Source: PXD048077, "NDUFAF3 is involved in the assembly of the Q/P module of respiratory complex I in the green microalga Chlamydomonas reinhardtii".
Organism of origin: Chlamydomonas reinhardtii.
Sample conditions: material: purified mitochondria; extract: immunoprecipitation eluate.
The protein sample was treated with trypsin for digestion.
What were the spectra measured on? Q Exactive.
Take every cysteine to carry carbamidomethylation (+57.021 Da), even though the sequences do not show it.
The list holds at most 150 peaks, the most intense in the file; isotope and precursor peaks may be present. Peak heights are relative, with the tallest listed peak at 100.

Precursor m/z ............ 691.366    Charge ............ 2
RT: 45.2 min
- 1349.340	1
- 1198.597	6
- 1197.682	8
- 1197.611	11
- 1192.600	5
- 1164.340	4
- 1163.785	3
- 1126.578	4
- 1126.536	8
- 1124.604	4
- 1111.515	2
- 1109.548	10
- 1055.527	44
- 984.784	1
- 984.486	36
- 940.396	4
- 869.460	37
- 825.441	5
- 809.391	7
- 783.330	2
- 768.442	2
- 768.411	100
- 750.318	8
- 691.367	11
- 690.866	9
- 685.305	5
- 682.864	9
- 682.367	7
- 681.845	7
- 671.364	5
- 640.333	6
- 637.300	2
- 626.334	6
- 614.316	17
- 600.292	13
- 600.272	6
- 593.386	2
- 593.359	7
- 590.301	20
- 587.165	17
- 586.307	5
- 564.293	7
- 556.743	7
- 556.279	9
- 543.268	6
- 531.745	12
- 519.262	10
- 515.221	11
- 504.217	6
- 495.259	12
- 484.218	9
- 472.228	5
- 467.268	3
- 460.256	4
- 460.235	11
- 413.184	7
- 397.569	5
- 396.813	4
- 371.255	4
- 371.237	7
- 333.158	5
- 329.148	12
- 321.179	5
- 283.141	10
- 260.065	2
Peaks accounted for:
329.148 int. AAAD
371.237 y3
495.259 b6-H2O
519.262 y9-H2O++
590.301 y11-H2O++
614.316 b7
671.364 y5
682.367 parent-H2O++
682.864 parent-NH3++
691.367 parent++
768.411 y6
869.460 y7
984.486 y8
1055.527 y9
1109.548 y10-NH3
1126.578 y10
1197.611 y11
Call: ALAAADTPWNPVR (99%)
Modifications: none
Elemental formula: C62H96N18O18
Explained intensity: 55%
Species: Chlamydomonas reinhardtii
Observed mass: 1380.717 Da
Peptide ends: one end was not made by the enzyme
Order not shown by the fragments: A1-L2, W9-N10, P11-R13